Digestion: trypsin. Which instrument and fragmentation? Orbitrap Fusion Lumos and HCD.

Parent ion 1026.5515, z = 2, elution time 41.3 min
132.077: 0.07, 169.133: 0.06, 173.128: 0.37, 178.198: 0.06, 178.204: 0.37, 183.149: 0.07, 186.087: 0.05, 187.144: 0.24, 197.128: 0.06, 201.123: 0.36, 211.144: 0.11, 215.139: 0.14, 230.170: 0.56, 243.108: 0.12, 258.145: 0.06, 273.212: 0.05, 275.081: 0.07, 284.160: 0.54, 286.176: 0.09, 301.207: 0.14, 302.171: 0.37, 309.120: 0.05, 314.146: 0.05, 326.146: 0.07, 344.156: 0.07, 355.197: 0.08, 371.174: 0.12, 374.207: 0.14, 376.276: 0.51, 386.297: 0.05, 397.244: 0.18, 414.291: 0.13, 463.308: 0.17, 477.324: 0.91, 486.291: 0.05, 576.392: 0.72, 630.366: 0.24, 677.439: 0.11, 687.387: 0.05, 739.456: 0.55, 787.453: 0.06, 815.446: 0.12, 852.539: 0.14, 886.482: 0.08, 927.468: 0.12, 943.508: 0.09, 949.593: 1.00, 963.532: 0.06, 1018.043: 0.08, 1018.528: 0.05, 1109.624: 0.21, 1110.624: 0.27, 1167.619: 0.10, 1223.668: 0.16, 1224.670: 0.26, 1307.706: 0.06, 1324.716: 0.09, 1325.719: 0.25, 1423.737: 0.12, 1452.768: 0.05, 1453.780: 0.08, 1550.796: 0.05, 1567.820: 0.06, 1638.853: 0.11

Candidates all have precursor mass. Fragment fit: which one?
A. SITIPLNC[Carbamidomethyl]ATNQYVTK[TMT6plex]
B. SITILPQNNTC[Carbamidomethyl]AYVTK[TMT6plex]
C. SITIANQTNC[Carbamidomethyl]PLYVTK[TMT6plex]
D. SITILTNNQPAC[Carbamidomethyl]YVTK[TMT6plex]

C - SITIANQTNC[Carbamidomethyl]PLYVTK[TMT6plex]. Matched b and y ion counts: 6 for A, 6 for B, 13 for C and 7 for D.

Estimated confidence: high, 99%
Annotated peaks: 173.13 is a2+; 183.15 is int. PL-CO; 186.09 is int. AN; 187.14 is int. IT-CO; 197.13 is int. IT-H2O; 201.12 is b2+; 211.14 is int. PL; 215.14 is int. IT; 230.17 is whole tag; 243.11 is int. NQ; 275.08 is int. NC[Carbamidomethyl]; 284.16 is b3-H2O+; 286.18 is int. TIA; 302.17 is b3+; 314.15 is int. ANQ; 326.15 is int. NQT-H2O; 344.16 is int. NQT; 371.17 is int. C[Carbamidomethyl]PL; 374.21 is int. PLY; 376.28 is y1+; 397.24 is b4-H2O+; 477.32 is y2+; 486.29 is b5+; 576.39 is y3+; 739.46 is y4+; 852.54 is y5+; 949.59 is y6+; 1018.04 is precursor-NH3++; 1109.62 is y7+; 1110.62 is y7+ M+1; 1223.67 is y8+; 1324.72 is y9+; 1452.77 is y10+; 1453.78 is y10+ M+1